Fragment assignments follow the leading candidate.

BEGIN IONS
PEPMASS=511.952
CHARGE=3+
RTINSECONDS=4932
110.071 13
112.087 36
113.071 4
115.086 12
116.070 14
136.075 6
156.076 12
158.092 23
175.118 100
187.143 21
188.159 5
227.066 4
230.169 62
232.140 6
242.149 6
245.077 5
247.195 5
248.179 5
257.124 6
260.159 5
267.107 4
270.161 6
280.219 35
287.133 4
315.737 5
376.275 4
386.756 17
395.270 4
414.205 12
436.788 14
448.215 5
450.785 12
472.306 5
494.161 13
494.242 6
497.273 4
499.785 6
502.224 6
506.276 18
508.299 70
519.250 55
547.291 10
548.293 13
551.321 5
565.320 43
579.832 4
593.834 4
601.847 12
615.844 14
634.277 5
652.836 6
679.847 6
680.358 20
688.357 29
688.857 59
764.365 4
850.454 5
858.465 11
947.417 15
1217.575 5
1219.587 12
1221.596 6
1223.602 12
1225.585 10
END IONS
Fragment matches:
y_1: 175.118
y_4: 519.250
y_5: 634.277
y_8: 947.417
b_3++: 386.756
b_4++: 450.785
b_5++: 508.299
b_6++: 565.320
b_7++: 615.844
b_8++: 680.358
y_1-NH3: 158.092
y_2-NH3: 287.133
y_4-NH3: 502.224
b_5-NH3++: 499.785
precursor-NH3+++: 506.276
imm R-NH3: 112.087
intact tag: 230.169
Ranked matches:
#1 [+229.1629]-K[+229.1629]ANQDNTER, 99%
Modified residues: a TMT 6/10/11-plex tag on the N-terminus and a TMT 6/10/11-plex tag on K1
Theoretical neutral mass: 1532.8313 Da
Explained intensity: 52%
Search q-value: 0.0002
Residues the ladder does not order: A2-N3

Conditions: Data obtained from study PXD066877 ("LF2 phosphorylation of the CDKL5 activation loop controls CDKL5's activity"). Species sampled: Chlamydomonas reinhardtii. Proteolytic enzyme: trypsin. Tandem mass spectra were obtained by HCD.